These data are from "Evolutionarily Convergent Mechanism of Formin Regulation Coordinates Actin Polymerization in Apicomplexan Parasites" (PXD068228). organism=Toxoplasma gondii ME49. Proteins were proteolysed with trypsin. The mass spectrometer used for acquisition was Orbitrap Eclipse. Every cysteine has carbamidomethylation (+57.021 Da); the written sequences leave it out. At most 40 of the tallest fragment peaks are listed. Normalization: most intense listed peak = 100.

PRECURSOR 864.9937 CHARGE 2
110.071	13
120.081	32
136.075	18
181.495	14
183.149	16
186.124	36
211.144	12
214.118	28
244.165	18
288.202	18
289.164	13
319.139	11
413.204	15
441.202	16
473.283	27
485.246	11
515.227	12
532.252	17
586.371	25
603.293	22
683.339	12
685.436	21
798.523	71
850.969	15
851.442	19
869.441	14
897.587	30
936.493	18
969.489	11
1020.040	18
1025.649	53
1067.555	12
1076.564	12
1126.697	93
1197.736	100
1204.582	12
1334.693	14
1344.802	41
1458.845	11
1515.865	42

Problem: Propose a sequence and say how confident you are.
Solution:
- NVGNFATQVLVIALNR (99%)

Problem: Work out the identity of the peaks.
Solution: [(120.081, "imm. F"), (186.124, "a2"), (214.118, "b2"), (289.164, "y2"), (319.139, "int GNF"), (473.283, "y4"), (515.227, "b5-NH3"), (532.252, "b5"), (586.371, "y5"), (603.293, "b6"), (685.436, "y6"), (798.523, "y7"), (897.587, "y8"), (1025.649, "y9"), (1126.697, "y10"), (1197.736, "y11"), (1344.802, "y12"), (1458.845, "y13"), (1515.865, "y14")]

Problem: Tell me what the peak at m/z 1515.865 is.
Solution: The peak at m/z 1515.865 is y14: the last 14 residues (GNFATQVLVIALNR), charge 1+.

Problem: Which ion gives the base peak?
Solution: Assignment for m/z 1197.736: y11, i.e. the last 11 residues (ATQVLVIALNR), charge 1+.

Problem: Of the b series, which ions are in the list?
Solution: b2, b5 and b6.

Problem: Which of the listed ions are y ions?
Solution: y2, y4, y5, y6, y7, y8, y9, y10, y11, y12, y13 and y14.